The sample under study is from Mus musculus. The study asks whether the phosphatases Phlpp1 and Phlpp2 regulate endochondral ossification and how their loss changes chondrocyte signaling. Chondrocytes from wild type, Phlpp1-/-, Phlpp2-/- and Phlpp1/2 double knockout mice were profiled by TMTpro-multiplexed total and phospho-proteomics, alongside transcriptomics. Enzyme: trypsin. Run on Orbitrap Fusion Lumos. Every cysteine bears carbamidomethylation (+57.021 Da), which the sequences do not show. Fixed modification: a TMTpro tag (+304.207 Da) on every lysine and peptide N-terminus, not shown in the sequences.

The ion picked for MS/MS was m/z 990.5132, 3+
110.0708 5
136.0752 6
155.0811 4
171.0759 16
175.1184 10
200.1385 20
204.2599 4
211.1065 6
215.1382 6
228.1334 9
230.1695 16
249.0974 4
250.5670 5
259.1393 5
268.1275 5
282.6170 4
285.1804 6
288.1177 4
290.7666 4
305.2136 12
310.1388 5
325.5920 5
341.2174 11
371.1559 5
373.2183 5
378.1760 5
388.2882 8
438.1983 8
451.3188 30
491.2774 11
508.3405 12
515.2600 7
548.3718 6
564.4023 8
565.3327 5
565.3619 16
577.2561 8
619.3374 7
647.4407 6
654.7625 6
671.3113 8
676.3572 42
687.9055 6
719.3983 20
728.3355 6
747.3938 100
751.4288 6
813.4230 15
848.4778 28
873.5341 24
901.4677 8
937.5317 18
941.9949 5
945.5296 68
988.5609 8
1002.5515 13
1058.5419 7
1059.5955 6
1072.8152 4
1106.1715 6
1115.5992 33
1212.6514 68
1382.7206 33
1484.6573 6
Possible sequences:
1) GEQGAPGPSGFQGLP(+15.99)GPP(+15.99)GPPGEGGK: likely
Marked peaks:
mz,ion
747.3938,b5
945.5296,y7
1212.6514,y10
676.3572,b4
1115.5992,y9
1382.7206,y12
451.3188,y1
848.4778,y6
719.3983,a5
565.3619,y3
171.0759,internal-P(+15.99)G
1002.5515,y8
305.2136,tag ion
508.3405,y2
491.2774,b2
438.1983,internal-P(+15.99)GPP(+15.99)G
901.4677,b7
619.3374,b3
751.4288,y5
211.1065,internal-PP(+15.99)
268.1275,internal-P(+15.99)GP
155.0811,internal-PG